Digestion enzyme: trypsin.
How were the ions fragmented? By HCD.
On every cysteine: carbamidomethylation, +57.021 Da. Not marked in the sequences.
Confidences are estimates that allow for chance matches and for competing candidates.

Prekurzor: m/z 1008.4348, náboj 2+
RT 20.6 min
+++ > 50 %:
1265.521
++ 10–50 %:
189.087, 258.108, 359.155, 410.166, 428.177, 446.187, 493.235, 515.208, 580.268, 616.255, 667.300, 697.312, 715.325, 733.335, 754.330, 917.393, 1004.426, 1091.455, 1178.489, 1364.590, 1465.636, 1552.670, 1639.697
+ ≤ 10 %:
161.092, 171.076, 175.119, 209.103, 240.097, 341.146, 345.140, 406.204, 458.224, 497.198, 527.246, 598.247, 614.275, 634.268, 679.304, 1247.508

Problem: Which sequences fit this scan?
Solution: TSSTSSTVSSSSYSSSSGSSR
Est. probability: 99%
Alternative assignments: none found

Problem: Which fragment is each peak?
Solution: 175.119 y1, 406.204 y4, 493.235 y5, 580.268 y6, 667.300 y7, 754.330 y8, 917.393 y9, 1004.426 y10, 1091.455 y11, 1178.489 y12, 1265.521 y13, 1364.590 y14, 1465.636 y15, 1552.670 y16, 1639.697 y17, 189.087 b2, 1247.508 y13-H2O, 171.076 b2-H2O, 258.108 b3-H2O, 359.155 b4-H2O, 446.187 b5-H2O, 634.268 b7-H2O, 161.092 a2

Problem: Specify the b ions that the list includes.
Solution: b2.

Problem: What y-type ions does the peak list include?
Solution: y1, y4, y5, y6, y7, y8, y9, y10, y11, y12, y13, y14, y15, y16 and y17.

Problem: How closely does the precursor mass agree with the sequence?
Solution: Referenced to the computed m/z of 1008.4354, the error is -0.6 ppm.